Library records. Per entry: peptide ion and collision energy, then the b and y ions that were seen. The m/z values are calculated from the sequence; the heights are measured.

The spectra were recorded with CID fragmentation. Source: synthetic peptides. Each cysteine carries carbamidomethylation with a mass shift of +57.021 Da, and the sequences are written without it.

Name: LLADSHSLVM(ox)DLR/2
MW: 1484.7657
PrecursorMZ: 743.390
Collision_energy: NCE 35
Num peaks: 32
227.18 45 b2
288.20 719 y2
298.21 26 b3
319.17 6 b6²⁺
403.23 50 y3
413.24 70 b4
419.23 2 b8²⁺
425.23 16 y7²⁺
493.76 88 y8²⁺
500.27 40 b5
537.27 162 y9²⁺
542.28 15 b10²⁺
550.27 159 y4
594.79 130 y10²⁺
599.79 35 b11²⁺
630.31 435 y11²⁺
637.33 260 b6
649.33 195 y5
656.33 55 b12²⁺
686.85 198 y12²⁺
724.36 305 b7
762.42 145 y6
837.45 167 b8
849.45 531 y7
936.51 222 b9
986.51 260 y8
1073.54 241 y9
1083.55 66 b10
1188.57 81 y10
1198.58 999 b11
1259.60 116 y11
1311.66 49 b12

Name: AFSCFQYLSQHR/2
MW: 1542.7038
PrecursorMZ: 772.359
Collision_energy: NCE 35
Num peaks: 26
219.11 4 b2
306.14 17 b3
312.18 140 y2
402.21 4 y6²⁺
440.24 155 y3
466.18 44 b4
466.24 44 y7²⁺
527.27 866 y4
539.78 55 y8²⁺
613.24 50 b5
619.79 272 y9²⁺
640.35 478 y5
663.31 999 y10²⁺
685.30 7 b11²⁺
736.84 77 y11²⁺
741.30 128 b6
803.42 591 y6
904.37 108 b7
931.47 418 y7
1017.45 166 b8
1078.54 256 y8
1104.48 42 b9
1232.54 41 b10
1238.57 62 y9
1325.61 100 y10
1369.60 93 b11

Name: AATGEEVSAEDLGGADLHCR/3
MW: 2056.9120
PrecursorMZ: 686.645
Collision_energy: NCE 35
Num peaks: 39
236.61 13 y3²⁺
244.13 24 b3
293.15 26 y4²⁺
301.15 23 b4
335.15 39 y2
350.66 10 y5²⁺
414.69 49 y7²⁺
430.19 56 b5
443.20 41 y8²⁺
472.21 37 y3
499.75 89 y9²⁺
557.26 55 y10²⁺
559.24 67 b6
585.29 44 y4
621.78 140 y11²⁺
657.30 656 y12²⁺
658.30 264 b7
700.81 999 y13²⁺
745.34 56 b8
750.35 621 y14²⁺
771.36 29 y6
814.87 978 y15²⁺
816.37 286 b9
828.38 26 y7
862.39 14 b18²⁺
879.39 411 y16²⁺
885.40 88 y8
993.94 3 y19²⁺
998.48 10 y9
1060.44 15 b11
1113.51 5 y10
1173.53 3 b12
1230.55 3 b13
1242.55 3 y11
1287.57 10 b14
1313.59 1 y12
1400.62 4 y13
1473.63 1 b16
1586.72 4 b17

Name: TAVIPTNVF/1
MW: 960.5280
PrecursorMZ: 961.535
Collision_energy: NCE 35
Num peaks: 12
272.16 2 b3
379.20 6 y3
385.24 10 b4
480.25 5 y4
482.30 11 b5
577.30 999 y5
583.34 11 b6
690.38 203 y6
697.39 59 b7
789.45 34 y7
796.46 526 b8
860.49 1 y8

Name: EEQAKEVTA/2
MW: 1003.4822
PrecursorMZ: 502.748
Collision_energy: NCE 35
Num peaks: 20
191.10 999 y2
259.09 105 b2
274.16 5 y5²⁺
290.17 53 y3
358.17 10 b6²⁺
373.71 215 y7²⁺
387.15 68 b3
407.70 22 b7²⁺
419.21 257 y4
438.23 3 y8²⁺
458.19 990 b4
458.22 990 b8²⁺
547.31 576 y5
586.28 46 b5
618.35 404 y6
715.33 33 b6
746.40 269 y7
814.39 504 b7
875.45 5 y8
915.44 62 b8

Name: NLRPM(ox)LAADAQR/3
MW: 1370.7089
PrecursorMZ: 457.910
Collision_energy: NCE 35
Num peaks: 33
152.09 1 y2²⁺
175.12 32 y1
228.13 98 b2
241.15 6 b4²⁺
245.12 22 y4²⁺
280.64 72 y5²⁺
303.18 56 y2
314.67 63 b5²⁺
316.16 62 y6²⁺
371.21 341 b6²⁺
372.70 72 y7²⁺
374.21 168 y3
384.24 142 b3
406.73 908 b7²⁺
442.24 362 b8²⁺
446.22 104 y8²⁺
481.29 5 b4
489.24 426 y4
494.75 179 y9²⁺
499.76 84 b9²⁺
535.28 63 b10²⁺
560.28 897 y5
572.80 999 y10²⁺
599.31 19 b11²⁺
628.32 85 b5
629.34 125 y11²⁺
631.32 129 y6
741.41 99 b6
744.40 31 y7
812.44 47 b7
883.48 5 b8
891.44 1 y8
998.51 1 b9

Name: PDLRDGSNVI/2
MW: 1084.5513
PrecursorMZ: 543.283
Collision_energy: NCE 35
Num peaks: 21
213.09 48 b2
231.17 27 y2
299.15 3 b5²⁺
326.17 31 b3
345.21 5 y3
371.18 11 b7²⁺
428.20 420 b8²⁺
432.25 11 y4
437.24 9 y8²⁺
477.74 999 b9²⁺
482.27 90 b4
489.27 16 y5
597.30 124 b5
604.29 24 y6
654.32 25 b6
741.35 39 b7
760.39 20 y7
855.40 196 b8
873.48 42 y8
954.46 83 b9
988.51 14 y9

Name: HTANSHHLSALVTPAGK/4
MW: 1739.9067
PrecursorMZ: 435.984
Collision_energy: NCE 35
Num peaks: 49
138.09 2 y3²⁺
147.11 7 y1
155.58 7 b3²⁺
186.62 110 y4²⁺
204.13 13 y2
212.60 3 b4²⁺
237.14 157 y5²⁺
239.11 10 b2
256.12 1 b5²⁺
262.45 10 b7³⁺
275.17 28 y3
286.67 66 y6²⁺
310.15 4 b3
324.65 14 b6²⁺
329.16 31 b9³⁺
343.22 55 y7²⁺
352.84 32 b10³⁺
365.22 5 y11³⁺
372.22 638 y4
378.73 20 y8²⁺
390.53 298 b11³⁺
393.18 41 b7²⁺
423.55 332 b12³⁺
439.91 2 y13³⁺
449.72 20 b8²⁺
457.24 413 b13³⁺
473.27 529 y5
477.93 5 y14³⁺
489.59 11 b14³⁺
493.23 40 b9²⁺
501.61 6 y15³⁺
511.23 31 b5
513.27 3 b15³⁺
528.75 257 b10²⁺
532.27 30 b16³⁺
535.29 8 y16³⁺
547.32 21 y11²⁺
572.34 263 y6
585.29 999 b11²⁺
615.85 5 y12²⁺
634.83 500 b12²⁺
648.28 13 b6
659.37 2 y13²⁺
685.35 109 b13²⁺
685.42 109 y7
716.39 4 y14²⁺
733.88 2 b14²⁺
756.46 6 y8
785.34 3 b7